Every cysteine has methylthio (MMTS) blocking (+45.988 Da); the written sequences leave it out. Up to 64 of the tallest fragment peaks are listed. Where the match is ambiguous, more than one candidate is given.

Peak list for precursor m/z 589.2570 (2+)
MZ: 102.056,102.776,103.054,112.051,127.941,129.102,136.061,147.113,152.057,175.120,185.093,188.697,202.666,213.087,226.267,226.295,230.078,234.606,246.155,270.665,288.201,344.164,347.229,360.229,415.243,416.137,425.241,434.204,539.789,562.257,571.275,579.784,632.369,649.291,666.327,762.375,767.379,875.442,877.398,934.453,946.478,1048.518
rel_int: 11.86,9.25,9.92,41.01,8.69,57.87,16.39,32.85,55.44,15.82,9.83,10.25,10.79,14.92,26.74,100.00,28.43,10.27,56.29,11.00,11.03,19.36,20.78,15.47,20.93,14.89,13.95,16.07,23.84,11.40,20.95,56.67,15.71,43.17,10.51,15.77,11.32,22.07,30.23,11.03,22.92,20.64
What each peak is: 175.120 (y1+), 230.078 (b3+), 416.137 (b5+), 434.204 (y4+), 562.257 (y5+), 649.291 (y6+), 762.375 (y7+), 877.398 (y8+)
Best hit: DGGADISQGSDR - 99%
Mods: none
Explained intensity: 18%
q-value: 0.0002
Source protein: Unhealthy ribosome biogenesis protein 2 homolog (URB2, Q14146)
Protein positions: 1134-1145
Measured neutral mass: 1176.499 Da
Residues the ladder does not order: D1-G3, G9-D11

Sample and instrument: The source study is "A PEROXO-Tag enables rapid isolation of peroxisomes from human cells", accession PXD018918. Source organism: Homo sapiens. Recorded for this sample: strain: HEK293T; material: whole-cell lysate; extract: none (whole-cell digest); pool: Control-PEROXO and HA-PEROXO cells combined, high pH fractionated. The peptides come from proteins digested with trypsin. The peptides were measured on Q Exactive HF-X.